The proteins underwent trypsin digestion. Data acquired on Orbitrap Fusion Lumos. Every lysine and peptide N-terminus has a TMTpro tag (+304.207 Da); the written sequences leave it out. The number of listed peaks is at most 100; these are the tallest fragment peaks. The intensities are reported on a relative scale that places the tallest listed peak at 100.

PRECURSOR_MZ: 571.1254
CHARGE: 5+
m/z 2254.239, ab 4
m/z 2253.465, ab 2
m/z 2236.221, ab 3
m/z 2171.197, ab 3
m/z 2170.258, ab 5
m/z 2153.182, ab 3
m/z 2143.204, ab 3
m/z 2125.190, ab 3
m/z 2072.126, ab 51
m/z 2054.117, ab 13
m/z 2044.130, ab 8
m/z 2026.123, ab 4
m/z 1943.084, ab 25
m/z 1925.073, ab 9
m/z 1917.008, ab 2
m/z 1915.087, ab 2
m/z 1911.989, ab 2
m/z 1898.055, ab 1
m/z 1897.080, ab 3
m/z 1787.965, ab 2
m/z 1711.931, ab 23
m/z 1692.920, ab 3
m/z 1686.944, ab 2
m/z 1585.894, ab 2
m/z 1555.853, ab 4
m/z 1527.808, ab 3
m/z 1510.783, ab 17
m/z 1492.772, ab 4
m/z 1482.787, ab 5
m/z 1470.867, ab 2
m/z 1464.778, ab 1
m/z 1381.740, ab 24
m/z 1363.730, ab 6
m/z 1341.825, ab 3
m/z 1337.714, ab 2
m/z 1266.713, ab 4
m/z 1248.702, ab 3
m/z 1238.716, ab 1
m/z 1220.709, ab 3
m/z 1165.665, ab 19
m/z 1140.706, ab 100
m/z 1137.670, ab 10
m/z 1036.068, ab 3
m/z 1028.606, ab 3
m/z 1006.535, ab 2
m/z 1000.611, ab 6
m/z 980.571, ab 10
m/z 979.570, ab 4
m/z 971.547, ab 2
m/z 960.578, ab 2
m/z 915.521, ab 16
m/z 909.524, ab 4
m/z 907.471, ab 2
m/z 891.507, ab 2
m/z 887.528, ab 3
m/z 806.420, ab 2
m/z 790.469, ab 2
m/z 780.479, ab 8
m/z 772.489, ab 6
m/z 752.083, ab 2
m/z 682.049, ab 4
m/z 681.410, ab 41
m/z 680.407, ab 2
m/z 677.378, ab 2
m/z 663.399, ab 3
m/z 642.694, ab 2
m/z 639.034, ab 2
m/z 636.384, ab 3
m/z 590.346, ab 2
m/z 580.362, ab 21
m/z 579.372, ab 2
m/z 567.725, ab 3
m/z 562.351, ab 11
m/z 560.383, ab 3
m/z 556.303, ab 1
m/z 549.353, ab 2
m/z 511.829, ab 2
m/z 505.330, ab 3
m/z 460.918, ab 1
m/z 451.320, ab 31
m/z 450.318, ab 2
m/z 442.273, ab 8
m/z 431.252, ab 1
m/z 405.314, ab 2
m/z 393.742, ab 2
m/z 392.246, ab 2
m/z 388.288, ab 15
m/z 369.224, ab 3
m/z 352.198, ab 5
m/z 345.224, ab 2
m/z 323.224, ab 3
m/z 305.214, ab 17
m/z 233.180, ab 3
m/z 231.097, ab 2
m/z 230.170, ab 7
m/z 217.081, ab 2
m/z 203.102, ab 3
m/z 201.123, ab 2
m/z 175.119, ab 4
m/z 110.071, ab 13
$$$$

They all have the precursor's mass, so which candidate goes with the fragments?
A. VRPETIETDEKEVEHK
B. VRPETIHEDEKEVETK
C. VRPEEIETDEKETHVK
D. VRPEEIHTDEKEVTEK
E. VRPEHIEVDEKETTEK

Answer: D, VRPEEIHTDEKEVTEK. Matching b and y ions: 5 for A, 18 for B, 5 for C, 20 for D and 8 for E.

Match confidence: confident
Annotated peaks:
b12+	2072.126
y3+	681.410
y1+	451.320
b11+	1943.084
b9+	1381.740
y2+	580.362
b7+	1165.665
whole tag	305.214
b10+	1510.783
b5+	915.521
b12-H2O+	2054.117
imm. H	110.071
y2-H2O+	562.351
a7+	1137.670
b11-H2O+	1925.073
y4+	780.479
a12+	2044.130
b9-H2O+	1363.730
a6+	1000.611
int IHT	352.198
a10+	1482.787
y5+	909.524
b14-H2O+	2254.239
b10-H2O+	1492.772
b8+	1266.713
a5+	887.528
y6+	1341.825
b8-H2O+	1248.702
b13+	2171.197
a13+	2143.204
int TE-CO	203.102
b6+	1028.606
b13-H2O+	2153.182
b2+	560.383
precursor-NH3^5	567.725
y3-H2O+	663.399
int DEKE	806.420
int TE	231.097
int DEK	677.378
int TD	217.081
b4++	393.742
int VT	201.123
a11+	1915.087
y8+	1585.894
y9+	1686.944
y7+	1470.867
y5-H2O+	891.507
a8+	1238.716